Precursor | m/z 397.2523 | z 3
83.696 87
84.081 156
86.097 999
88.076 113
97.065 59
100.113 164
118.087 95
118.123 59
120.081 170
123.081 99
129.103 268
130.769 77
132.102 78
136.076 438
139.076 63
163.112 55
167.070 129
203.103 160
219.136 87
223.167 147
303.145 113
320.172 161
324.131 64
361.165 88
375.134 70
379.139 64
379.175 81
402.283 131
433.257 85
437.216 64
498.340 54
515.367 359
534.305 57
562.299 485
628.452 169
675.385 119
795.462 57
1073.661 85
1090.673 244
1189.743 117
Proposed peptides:
1) YRIELLRKV	99%
Modified residues: none
Molecular formula: C55H96N16O13
Precursor error: +0.7 ppm
Share of listed intensity explained: 57%
Bonds covered: 6 of 8
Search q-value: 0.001
Measured neutral mass: 1188.735 Da
Residues whose order the peaks leave open: Y1-R2, R7-K8
Assignments:
y1+ +V: 118.087
y3+ +RK: 402.283
y4+ +L: 515.367
y5+ +L: 628.452
b2+ +YR: 320.172
b3+ +I: 433.257
b4+ +E: 562.299
b5+ +L: 675.385
y4-NH3+: 498.340
b2-NH3+: 303.145
a4+: 534.305
parent+: 1189.743
imm(K-NH3): 84.081
imm(L/I): 86.097
imm(Y): 136.076

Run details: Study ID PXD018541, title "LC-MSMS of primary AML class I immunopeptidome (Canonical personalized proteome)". The biological material was derived from Homo sapiens. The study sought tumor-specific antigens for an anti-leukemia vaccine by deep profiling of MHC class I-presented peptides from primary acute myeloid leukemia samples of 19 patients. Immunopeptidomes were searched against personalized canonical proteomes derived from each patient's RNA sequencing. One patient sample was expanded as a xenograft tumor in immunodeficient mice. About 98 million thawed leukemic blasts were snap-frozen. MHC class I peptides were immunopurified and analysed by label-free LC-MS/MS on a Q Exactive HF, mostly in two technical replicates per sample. Sample details: material: leukemic blasts; clinical group: acute myeloid leukemia; extract: MHC class I peptides. The samples were not digested with a protease. The measurements were made on Q Exactive HF.